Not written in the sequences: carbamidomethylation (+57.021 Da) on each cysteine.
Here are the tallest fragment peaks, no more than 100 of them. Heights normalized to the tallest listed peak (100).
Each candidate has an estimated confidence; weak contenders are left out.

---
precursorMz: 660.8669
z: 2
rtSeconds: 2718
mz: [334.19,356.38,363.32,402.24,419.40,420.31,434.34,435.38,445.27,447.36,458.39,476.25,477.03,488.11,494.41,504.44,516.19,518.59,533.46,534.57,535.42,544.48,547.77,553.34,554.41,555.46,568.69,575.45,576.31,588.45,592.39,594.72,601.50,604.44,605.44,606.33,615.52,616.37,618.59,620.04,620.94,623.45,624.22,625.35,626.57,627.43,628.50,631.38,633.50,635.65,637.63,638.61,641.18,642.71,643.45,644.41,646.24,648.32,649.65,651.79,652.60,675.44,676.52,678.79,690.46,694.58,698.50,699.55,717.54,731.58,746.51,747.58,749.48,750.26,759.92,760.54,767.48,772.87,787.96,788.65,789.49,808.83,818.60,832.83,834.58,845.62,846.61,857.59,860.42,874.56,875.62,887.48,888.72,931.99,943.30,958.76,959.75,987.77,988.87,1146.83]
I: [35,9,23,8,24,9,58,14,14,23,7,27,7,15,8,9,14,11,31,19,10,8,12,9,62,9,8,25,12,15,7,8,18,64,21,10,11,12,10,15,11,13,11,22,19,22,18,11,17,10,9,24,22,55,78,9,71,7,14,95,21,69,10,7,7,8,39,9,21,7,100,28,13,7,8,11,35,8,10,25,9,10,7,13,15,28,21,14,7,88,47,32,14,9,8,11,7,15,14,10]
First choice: YGLLQAAAVATSR
P(correct): 50%
Competing matches: YGLIQAAAVATSR 50%
Labelled peaks, assuming the first: 363.32 = y3, 434.34 = y4, 533.46 = y5, 604.44 = y6, 675.44 = y7, 746.51 = y8, 874.56 = y9, 987.77 = y10, 494.41 = y10++, 334.19 = b3, 447.36 = b4, 575.45 = b5, 717.54 = b7, 887.48 = b9, 419.40 = a4, 651.79 = precursor-H2O++, 435.38 = y4 isotope, 576.31 = b5 isotope, 605.44 = y6 isotope, 676.52 = y7 isotope, 747.58 = y8 isotope, 875.62 = y9 isotope

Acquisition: Sample source (organism): Canis lupus familiaris. Sample conditions: treatment: GST-galectin 8 pull-down; extract: apical biotinylation and two-step affinity purification. Digestion of the proteins employed trypsin. Acquisition details: instrument LTQ Orbitrap Elite, fragmentation CID. Fragment m/z values are accurate only to about 0.5.